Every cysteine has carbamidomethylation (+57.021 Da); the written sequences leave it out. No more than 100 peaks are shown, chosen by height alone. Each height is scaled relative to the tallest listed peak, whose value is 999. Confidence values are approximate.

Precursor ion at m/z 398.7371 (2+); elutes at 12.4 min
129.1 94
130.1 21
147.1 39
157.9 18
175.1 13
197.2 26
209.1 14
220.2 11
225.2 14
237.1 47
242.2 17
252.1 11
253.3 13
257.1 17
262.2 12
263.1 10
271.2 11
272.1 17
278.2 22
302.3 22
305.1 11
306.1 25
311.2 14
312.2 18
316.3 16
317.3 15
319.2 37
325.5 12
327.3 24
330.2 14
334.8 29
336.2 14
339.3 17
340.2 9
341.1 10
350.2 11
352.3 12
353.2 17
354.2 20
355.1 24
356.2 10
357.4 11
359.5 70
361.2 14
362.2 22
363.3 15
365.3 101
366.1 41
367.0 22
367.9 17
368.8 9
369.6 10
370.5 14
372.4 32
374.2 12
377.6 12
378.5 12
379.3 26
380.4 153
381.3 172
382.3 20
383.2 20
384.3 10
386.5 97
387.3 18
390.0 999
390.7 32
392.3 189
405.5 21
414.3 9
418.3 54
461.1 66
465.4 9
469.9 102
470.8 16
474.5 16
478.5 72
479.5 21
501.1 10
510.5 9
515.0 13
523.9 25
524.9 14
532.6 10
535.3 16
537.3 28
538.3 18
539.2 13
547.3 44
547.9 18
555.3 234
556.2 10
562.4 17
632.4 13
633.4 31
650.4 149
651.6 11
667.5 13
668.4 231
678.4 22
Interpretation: KIHVGDK - almost certain
PTMs: none
Formula: C35H61N11O10
Calculated mass: 795.4603 Da
Precursor mass error: -0.8 ppm
Intensity explained: 47%
Cleavages seen: 5 of 6
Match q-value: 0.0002
From protein: DNA-directed RNA polymerase subunit beta (rpoB, A6QEJ4)
Protein positions: 918-924
Organism: Staphylococcus aureus
Residues whose order the peaks leave open: G5-D6
Fragment ions:
y1-H2O: 129.1
y1: 147.1
y5²⁺: 278.2
y3-NH3: 302.3
y3: 319.2
y6²⁺: 334.8
b3-NH3: 362.2
b3: 379.3
precursor-H2O²⁺: 390.0
y4: 418.3
y5-H2O: 537.3
y5: 555.3
y5 13C: 556.2
b6-NH3: 633.4
b6: 650.4
y6: 668.4

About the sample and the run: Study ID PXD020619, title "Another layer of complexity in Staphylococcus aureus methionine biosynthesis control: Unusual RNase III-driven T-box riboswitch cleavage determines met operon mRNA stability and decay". The specimen is from Staphylococcus aureus subsp. aureus str. Newman. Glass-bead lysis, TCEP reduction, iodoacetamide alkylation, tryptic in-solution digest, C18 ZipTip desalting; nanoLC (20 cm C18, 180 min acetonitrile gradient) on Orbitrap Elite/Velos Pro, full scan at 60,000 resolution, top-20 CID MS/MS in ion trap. Protease for the digest: trypsin. Ions fragmented via CID. Fragments were measured at unit resolution, so match them within 0.5 m/z.